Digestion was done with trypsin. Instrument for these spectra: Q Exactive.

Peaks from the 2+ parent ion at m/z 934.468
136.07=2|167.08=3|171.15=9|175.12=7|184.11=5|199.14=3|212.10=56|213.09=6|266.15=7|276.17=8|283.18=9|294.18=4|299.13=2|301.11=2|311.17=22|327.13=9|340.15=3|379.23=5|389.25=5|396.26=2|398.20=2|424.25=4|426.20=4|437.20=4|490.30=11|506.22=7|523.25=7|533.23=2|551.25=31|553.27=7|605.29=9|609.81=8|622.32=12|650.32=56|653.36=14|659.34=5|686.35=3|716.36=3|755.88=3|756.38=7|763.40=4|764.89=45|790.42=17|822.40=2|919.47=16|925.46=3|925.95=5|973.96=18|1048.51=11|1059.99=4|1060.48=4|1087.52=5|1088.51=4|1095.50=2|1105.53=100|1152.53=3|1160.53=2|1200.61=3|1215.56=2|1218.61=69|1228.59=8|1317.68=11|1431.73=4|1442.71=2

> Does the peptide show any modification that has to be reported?
Yes, the peptide carries cyclisation to pyroglutamate on the N-terminus.

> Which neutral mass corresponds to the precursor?
That works out to 1866.921 Da: (m/z − 1.00728) × 2.

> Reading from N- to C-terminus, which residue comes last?
Arginine, symbol R.

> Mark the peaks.
175.12 (y1); 276.17 (y2); 389.25 (y3); 490.30 (y4); 653.36 (y5); 790.42 (y6); 919.47 (y7); 1048.51 (y8); 1105.53 (y9); 553.27 (y9^2+); 1218.61 (y10); 609.81 (y10^2+); 1317.68 (y11); 659.34 (y11^2+); 1431.73 (y12); 716.36 (y12^2+); 764.89 (y13^2+); 822.40 (y14^2+); 340.15 (b3); 437.20 (b4); 551.25 (b5); 650.32 (b6); 763.40 (b7); 1215.56 (b11); 1087.52 (y9-18); 1088.51 (y9-17); 1200.61 (y10-18); 755.88 (y13-18^2+); 756.38 (y13-17^2+); 533.23 (b5-18); 523.25 (a5); 622.32 (a6); 925.46 (prec-18^2+); 925.95 (prec-17^2+); 184.11 (int PN-28); 212.10 (int PN); 213.09 (int DP); 311.17 (int PNV); 327.13 (int DPN); 424.25 (int PNVI); 136.07 (immonium Y)

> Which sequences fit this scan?
(-17.03)-QIDPNVIGEEHYTITR, probability 99%